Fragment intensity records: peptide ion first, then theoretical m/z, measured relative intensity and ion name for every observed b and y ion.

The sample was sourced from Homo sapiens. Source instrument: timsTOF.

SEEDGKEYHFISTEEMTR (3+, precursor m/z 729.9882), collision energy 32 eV
536.250	35	y4
538.220	47	b9^2
611.754	57	b10^2
646.268	15	b6
668.296	100	b11^2
711.812	58	b12^2
766.340	43	y6
853.372	27	y7
864.406	26	y14^2
891.379	44	b15^2
921.920	38	y15^2
966.456	43	y8
986.441	40	y16^2
1113.525	25	y9

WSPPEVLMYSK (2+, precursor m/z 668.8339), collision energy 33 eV
274.119	54	b2
397.208	33	y3
528.249	96	y4
641.333	35	y5
740.401	27	y6
869.444	51	y7
966.496	74	y8
1063.549	100	y9
1150.581	15	y10
1190.555	40	b10

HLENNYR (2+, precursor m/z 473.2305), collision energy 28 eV
338.182	42	y2
380.193	72	b3
566.268	59	y4
695.311	36	y5
808.395	100	y6

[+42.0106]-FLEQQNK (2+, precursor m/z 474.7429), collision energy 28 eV
303.170	57	b2
389.214	42	y3
517.273	34	y4
560.271	45	b4
646.315	100	y5
688.330	32	b5
759.400	48	y6
802.373	25	b6

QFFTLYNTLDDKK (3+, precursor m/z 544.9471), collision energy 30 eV
275.208	50	y2
276.134	79	b2
390.235	42	y3
423.203	35	b3
498.753	80	y8^2
505.262	50	y4
555.295	46	y9^2
618.346	100	y5
679.354	37	y11^2
719.393	65	y6
743.864	77	b12^2
752.888	50	y12^2
800.398	59	b6
833.436	61	y7
996.500	50	y8
1109.584	43	y9